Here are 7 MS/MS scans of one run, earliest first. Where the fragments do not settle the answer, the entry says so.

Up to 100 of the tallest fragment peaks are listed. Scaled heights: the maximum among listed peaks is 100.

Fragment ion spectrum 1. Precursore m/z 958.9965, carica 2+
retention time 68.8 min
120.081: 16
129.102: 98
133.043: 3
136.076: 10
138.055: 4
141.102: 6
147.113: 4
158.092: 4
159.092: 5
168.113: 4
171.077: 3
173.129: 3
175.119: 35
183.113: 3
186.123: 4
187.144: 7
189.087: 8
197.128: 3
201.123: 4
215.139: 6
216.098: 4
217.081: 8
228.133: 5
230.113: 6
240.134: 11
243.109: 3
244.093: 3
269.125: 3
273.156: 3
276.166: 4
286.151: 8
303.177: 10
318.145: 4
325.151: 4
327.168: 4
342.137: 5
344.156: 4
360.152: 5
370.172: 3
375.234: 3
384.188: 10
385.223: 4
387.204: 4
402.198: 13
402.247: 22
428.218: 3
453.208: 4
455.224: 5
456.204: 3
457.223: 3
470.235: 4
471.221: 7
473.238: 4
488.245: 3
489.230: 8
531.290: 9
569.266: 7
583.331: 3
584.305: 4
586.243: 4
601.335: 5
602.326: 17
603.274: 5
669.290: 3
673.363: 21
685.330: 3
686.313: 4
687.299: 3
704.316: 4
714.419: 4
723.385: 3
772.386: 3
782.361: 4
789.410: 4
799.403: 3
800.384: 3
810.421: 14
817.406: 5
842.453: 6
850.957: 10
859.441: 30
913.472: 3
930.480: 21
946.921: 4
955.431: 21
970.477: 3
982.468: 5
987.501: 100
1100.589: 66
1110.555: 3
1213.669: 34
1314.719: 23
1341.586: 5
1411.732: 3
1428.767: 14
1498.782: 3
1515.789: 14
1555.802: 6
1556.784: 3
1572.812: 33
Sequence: SEKGSNTLLGAWAAEVQR
Estimated confidence: 99%
What each peak is:
ion	m/z
y1-NH3	158.09
immonium W	159.09
y1	175.12
int KG	186.12
int TL-CO	187.14
a2	189.09
int TL-H2O	197.13
int TL	215.14
int NT	216.10
b2	217.08
int VQ	228.13
int KGS	273.16
y2-NH3	286.15
y2	303.18
b3-H2O	327.17
int GSNT	360.15
b4-H2O	384.19
y3-NH3	385.22
b4	402.20
y3	402.25
b5-H2O	471.22
b5	489.23
y4	531.29
b6-NH3	586.24
y5	602.33
b6	603.27
y6	673.36
b7-H2O	686.31
b7-NH3	687.30
b7	704.32
a8	789.41
b8-NH3	800.38
b8	817.41
y16²⁺	850.96
y7	859.44
b9	930.48
b10-NH3	970.48
y10	1100.59
y11	1213.67
y12	1314.72
y13-NH3	1411.73
y13	1428.77
y14	1515.79
y15	1572.81

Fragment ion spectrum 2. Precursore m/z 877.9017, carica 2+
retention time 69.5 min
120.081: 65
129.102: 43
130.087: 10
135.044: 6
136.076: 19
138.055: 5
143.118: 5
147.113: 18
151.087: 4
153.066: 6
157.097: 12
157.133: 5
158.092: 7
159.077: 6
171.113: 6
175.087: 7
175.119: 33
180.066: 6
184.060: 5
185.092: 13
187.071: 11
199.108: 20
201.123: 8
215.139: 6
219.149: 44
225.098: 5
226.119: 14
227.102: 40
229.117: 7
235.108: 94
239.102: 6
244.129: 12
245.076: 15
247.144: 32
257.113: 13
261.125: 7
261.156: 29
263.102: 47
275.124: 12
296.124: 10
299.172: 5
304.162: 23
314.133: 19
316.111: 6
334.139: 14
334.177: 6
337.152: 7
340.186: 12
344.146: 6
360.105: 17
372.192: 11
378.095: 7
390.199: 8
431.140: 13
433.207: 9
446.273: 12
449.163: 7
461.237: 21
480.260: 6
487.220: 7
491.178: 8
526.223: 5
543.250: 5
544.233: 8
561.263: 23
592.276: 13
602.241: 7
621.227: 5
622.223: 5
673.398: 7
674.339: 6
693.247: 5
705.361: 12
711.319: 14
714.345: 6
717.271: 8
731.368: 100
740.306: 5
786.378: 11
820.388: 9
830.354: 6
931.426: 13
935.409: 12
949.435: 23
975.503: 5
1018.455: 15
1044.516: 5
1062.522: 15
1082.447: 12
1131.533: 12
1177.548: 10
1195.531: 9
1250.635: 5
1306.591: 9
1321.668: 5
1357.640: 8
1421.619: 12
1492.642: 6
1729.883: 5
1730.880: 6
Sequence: VFSPEIM[Oxidation]DDLMAENK
Estimated confidence: 99%
What each peak is:
ion	m/z
immonium F	120.08
y1-H2O	129.10
y1-NH3	130.09
y1	147.11
a2	219.15
y2-NH3	244.13
b2	247.14
y2	261.16
int SPE-H2O	296.12
int SPE	314.13
b3	334.18
int PEI	340.19
int DDL	344.15
y3-H2O	372.19
int M[Oxidation]DD	378.10
y3	390.20
y4	461.24
int PEIM[Oxidation]	487.22
int IM[Oxidation]DD	491.18
y5	592.28
y6	705.36
y12²⁺	711.32
b7	820.39
b8	935.41
y9-CH4SO	1018.46
y9	1082.45
y10-CH4SO	1131.53
y10	1195.53
y12	1421.62

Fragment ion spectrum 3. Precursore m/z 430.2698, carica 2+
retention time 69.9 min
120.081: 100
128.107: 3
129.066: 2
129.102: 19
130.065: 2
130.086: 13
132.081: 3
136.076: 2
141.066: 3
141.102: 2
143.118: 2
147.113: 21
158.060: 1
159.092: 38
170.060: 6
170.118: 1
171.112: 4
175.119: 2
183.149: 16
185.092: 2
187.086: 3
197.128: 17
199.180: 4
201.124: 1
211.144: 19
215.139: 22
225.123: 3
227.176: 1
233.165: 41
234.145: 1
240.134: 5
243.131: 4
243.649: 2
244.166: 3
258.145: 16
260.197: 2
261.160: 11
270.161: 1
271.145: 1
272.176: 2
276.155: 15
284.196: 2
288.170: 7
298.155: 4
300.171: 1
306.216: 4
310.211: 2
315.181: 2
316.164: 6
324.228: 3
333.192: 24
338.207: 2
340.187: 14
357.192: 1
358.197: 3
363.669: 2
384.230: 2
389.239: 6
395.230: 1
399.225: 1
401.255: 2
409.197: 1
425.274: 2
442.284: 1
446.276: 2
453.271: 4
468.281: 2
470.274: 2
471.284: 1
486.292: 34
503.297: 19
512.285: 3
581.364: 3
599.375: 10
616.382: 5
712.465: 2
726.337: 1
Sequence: FLLPLEK
Estimated confidence: 99%
What each peak is:
ion	m/z
immonium F	120.08
y1-H2O	129.10
y1-NH3	130.09
y1	147.11
int LP-CO	183.15
int LL-CO	199.18
int LP	211.14
int LL	227.18
a2	233.17
y4²⁺	243.65
y2-H2O	258.15
b2	261.16
y2	276.16
int LLP	324.23
int PLE	340.19
y3	389.24
int LPLE	453.27
y4-H2O	468.28
y4	486.29
y5-H2O	581.36
y5	599.38
y6	712.47

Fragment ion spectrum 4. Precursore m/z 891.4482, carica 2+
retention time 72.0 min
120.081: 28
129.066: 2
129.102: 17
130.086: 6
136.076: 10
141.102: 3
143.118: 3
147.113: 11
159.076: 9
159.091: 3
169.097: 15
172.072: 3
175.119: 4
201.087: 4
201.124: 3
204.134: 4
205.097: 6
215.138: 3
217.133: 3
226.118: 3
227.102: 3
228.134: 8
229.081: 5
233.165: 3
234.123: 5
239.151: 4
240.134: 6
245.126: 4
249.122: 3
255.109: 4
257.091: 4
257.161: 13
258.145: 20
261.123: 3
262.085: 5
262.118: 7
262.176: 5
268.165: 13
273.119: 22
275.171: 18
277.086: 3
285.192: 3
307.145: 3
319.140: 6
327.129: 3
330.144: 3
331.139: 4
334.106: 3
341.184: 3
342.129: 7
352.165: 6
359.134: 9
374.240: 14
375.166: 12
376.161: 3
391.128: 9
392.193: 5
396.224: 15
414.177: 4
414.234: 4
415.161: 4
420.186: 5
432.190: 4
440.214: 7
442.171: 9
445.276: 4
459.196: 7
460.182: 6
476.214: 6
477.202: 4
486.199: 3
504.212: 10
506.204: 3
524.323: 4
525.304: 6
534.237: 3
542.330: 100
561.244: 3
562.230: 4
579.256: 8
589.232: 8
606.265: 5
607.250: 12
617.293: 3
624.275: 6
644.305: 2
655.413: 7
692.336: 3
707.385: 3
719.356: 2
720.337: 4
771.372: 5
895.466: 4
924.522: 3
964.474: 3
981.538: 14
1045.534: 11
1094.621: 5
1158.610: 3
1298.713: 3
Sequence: TGNFGFIGGM[Oxidation]EIPAVQK
Estimated confidence: 99%
What each peak is:
ion	m/z
immonium F	120.08
y1-H2O	129.10
y1-NH3	130.09
int PA-CO	141.10
y1	147.11
b2	159.08
int PA	169.10
int GN	172.07
int FG	205.10
int VQ	228.13
int NF-CO	234.12
a3	245.13
b3-H2O	255.11
y2-H2O	257.16
y2-NH3	258.15
int GGM[Oxidation]	262.09
int NF	262.12
int PAV	268.17
b3	273.12
y2	275.17
int M[Oxidation]E	277.09
int GNF	319.14
int GM[Oxidation]E	334.11
int FGF	352.17
y3	374.24
int GNFG	376.16
int GGM[Oxidation]E	391.13
a4	392.19
int PAVQ	396.22
b4	420.19
y4	445.28
b5-H2O	459.20
b5-NH3	460.18
y5-NH3	525.30
y5	542.33
b6-H2O	606.27
b6-NH3	607.25
b6	624.28
y6	655.41
b7-H2O	719.36
b7-NH3	720.34
y10-CH4SO	981.54
y10	1045.53
y11-CH4SO	1094.62
y11	1158.61
y13-CH4SO	1298.71

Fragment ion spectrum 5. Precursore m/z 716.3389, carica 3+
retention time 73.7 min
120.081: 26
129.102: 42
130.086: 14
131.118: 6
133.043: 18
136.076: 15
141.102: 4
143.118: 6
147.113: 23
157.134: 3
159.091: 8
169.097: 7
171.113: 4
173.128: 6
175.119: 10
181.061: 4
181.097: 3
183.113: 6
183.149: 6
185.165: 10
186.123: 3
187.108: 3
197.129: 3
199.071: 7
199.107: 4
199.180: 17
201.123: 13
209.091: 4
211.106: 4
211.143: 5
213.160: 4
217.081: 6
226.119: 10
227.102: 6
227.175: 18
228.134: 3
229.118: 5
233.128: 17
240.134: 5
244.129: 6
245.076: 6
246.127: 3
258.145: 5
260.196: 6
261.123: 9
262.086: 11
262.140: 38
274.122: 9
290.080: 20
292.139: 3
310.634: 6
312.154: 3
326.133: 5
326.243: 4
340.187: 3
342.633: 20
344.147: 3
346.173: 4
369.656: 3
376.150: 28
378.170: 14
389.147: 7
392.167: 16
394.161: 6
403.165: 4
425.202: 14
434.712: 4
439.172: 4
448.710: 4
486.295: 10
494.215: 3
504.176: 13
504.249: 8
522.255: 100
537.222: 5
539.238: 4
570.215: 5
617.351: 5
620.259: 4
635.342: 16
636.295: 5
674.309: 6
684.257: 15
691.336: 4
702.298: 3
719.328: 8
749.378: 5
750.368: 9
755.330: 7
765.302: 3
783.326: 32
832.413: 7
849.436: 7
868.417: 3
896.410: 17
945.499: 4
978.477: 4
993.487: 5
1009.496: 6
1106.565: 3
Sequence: M[Oxidation]PGHMNVLLC[Carbamidomethyl]EVDIPYDK
Estimated confidence: 80%
Next best: MPGHM[Oxidation]NVLLC[Carbamidomethyl]EVDIPYDK (15%)
What each peak is for the first candidate:
ion	m/z
y1-H2O	129.10
y1-NH3	130.09
immonium C(cam)	133.04
immonium Y	136.08
y1	147.11
b2-CH4SO	181.10
int IP-CO	183.15
int VL-CO	185.17
int LL-CO	199.18
int EV-CO	201.12
int EV-H2O	211.11
int IP	211.14
int VL	213.16
int LL	227.18
int EV	229.12
int PY-CO	233.13
y2-H2O	244.13
int PY	261.12
int C[Carbamidomethyl]E-CO	262.09
y2	262.14
a3	274.12
int C[Carbamidomethyl]E	290.08
int PGH	292.14
int EVD-H2O	326.13
int VLL	326.24
b6²⁺	342.63
int EVD	344.15
int PYD	376.15
int C[Carbamidomethyl]EV	389.15
b7²⁺	392.17
int LC[Carbamidomethyl]E	403.17
y3	425.20
b4	439.17
b8²⁺	448.71
int C[Carbamidomethyl]EVD	504.18
y4-H2O	504.25
y4	522.26
int PGHMN	537.22
b5	570.22
b6-CH4SO	620.26
y5	635.34
int PGHMNV	636.30
b6	684.26
b7-CH4SO	719.33
y6	750.37
a7	755.33
b7	783.33
y7-NH3	832.41
y7	849.44
a8	868.42
b8	896.41
b9-CH4SO	945.50
y8	978.48
b9	1009.50

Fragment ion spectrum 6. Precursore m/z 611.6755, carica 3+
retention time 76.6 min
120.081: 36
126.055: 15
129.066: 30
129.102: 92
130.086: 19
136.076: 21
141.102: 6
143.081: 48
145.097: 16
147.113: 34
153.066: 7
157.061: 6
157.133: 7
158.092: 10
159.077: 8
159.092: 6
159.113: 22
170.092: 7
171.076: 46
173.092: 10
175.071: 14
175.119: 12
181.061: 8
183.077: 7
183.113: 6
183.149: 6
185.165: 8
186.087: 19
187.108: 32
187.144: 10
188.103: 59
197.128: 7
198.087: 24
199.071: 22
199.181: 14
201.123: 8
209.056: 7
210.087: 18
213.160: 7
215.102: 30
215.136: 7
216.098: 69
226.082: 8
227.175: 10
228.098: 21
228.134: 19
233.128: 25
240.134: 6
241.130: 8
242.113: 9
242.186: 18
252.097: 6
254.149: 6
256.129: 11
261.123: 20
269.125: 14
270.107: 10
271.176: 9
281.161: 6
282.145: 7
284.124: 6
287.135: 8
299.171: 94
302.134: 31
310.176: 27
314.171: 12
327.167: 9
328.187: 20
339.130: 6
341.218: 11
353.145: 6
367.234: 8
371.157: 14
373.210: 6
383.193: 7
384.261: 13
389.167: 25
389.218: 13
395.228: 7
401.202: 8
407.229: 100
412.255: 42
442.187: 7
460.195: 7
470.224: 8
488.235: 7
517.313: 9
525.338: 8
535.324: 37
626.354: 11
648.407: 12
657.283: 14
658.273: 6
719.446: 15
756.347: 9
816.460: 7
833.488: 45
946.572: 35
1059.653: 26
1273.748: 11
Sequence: NTASSVDVLINALKPYK
Estimated confidence: 99%
What each peak is:
ion	m/z
y1-H2O	129.10
y1-NH3	130.09
immonium Y	136.08
y1	147.11
a2	188.10
b2-H2O	198.09
b2-NH3	199.07
b2	216.10
b3-H2O	269.13
b3-NH3	270.11
int SVD-H2O	284.12
b3	287.14
int INA	299.17
int SVD	302.13
y2	310.18
int VDV	314.17
int DVL	328.19
int LIN	341.22
int SSVD	389.17
y3-H2O	389.22
int SVDV	401.20
y3	407.23
int LINA	412.26
y4-H2O	517.31
y4	535.32
y5	648.41
b7-H2O	657.28
b7-NH3	658.27
y6	719.45
b8-H2O	756.35
y7-NH3	816.46
y7	833.49
y8	946.57
y9	1059.65
y11	1273.75

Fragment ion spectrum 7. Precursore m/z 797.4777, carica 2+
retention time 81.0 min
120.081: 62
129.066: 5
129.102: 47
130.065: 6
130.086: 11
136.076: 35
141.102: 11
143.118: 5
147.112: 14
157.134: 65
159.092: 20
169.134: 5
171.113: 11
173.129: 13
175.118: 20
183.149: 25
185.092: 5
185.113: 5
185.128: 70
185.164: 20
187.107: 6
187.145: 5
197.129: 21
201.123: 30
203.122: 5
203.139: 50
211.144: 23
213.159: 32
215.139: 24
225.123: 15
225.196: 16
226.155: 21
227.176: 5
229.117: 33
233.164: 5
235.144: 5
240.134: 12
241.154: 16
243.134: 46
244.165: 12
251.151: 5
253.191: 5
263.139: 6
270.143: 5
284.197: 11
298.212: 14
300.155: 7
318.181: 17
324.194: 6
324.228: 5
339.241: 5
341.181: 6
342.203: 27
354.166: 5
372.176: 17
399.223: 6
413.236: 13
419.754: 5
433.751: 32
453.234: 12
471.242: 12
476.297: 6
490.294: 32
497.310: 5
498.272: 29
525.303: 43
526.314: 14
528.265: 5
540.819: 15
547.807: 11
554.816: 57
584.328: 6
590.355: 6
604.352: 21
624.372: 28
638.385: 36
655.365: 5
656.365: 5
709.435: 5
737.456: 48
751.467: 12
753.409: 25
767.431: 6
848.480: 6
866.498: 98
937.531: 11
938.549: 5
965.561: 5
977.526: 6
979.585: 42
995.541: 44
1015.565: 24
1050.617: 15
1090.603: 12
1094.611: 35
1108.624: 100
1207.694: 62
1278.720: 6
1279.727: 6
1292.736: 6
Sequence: LPKDALVEIEVIALA
Estimated confidence: 99%
What each peak is:
ion	m/z
a2	183.15
y2-H2O	185.13
y2	203.14
b2	211.14
int ALV	284.20
int IAL	298.21
int DAL	300.16
int LVE-H2O	324.19
b3	339.24
int PKD	341.18
int LVE	342.20
int EIE-H2O	354.17
int EIE	372.18
int DALV	399.22
b8²⁺	433.75
int VEIE	471.24
b9²⁺	490.29
a5	497.31
b5	525.30
b10²⁺	554.82
b11²⁺	604.35
int PKDALV	624.37
b6	638.39
b7	737.46
b8-H2O	848.48
b8	866.50
y9-H2O	938.55
b9	979.59
b10	1108.62
b11	1207.69

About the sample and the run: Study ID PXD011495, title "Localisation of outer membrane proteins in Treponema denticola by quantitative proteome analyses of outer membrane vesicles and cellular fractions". Biological source: Treponema denticola ATCC 35405. Label-free proteomics of Treponema denticola outer membrane vesicles and cellular fractions to localise outer membrane proteins and lipoproteins. Whole cell samples are compared with other fractions across replicates. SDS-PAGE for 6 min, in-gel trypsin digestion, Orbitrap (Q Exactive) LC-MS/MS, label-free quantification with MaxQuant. The sample: strain: ATCC 35405. Protein digestion was performed with trypsin. Data acquired on Q Exactive.